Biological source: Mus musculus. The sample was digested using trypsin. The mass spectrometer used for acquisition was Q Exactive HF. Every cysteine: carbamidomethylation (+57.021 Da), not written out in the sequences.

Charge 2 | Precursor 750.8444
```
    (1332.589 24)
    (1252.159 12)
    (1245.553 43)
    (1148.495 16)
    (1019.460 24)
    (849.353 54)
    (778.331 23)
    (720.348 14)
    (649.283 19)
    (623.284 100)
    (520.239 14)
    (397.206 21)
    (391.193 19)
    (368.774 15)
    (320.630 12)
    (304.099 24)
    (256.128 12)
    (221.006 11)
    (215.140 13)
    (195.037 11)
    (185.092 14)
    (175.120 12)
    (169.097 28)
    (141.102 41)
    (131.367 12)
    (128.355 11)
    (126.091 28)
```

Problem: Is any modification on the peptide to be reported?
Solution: Yes. Present: acetylation on K6.

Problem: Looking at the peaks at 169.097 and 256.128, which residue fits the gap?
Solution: The residue matching the gap of 87.031 is serine (S), residue mass 87.032.

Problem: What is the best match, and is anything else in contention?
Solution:
* APSPEK[Acetyl]AEEESER (confidence 99%)

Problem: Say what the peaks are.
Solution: y1 (175.120); y3 (391.193); y4 (520.239); y5 (649.283); y6 (778.331); y7 (849.353); y8 (1019.460); y9 (1148.495); y10 (1245.553); y10^2 (623.284); y11 (1332.589); b2 (169.097); b3 (256.128); a2 (141.102); int PS (185.092); int PEK[Acetyl] (397.206); Imm-K(ac)-NH3 (126.091)

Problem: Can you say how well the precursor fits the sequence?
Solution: The error is +0.2 ppm relative to the theoretical m/z of 750.8443.